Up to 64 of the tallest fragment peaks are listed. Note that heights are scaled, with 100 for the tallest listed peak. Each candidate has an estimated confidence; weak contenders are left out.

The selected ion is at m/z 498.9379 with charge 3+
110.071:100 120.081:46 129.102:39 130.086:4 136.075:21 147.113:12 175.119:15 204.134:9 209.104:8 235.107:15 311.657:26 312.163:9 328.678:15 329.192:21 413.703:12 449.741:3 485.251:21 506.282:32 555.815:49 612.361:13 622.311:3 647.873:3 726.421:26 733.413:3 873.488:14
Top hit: HAYLHFGLNIPGR
Probability: 0.50
Lower-ranked matches: HAYLHFGLNLPGR, probability 0.50
Annotated peaks, assuming the first:
ion	m/z
imm. H	110.07
imm. F	120.08
imm. Y	136.08
y1	175.12
b2	209.10
int AY	235.11
b5++	311.66
y3-NH3	312.16
y3	329.19
b7++	413.70
b4	485.25
b5	622.31
y7	726.42
y8	873.49

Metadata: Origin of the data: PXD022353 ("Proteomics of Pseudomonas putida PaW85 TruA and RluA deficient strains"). The sample was taken from Pseudomonas putida KT2440. Digestion was done with trypsin. Source instrument: LTQ Orbitrap XL.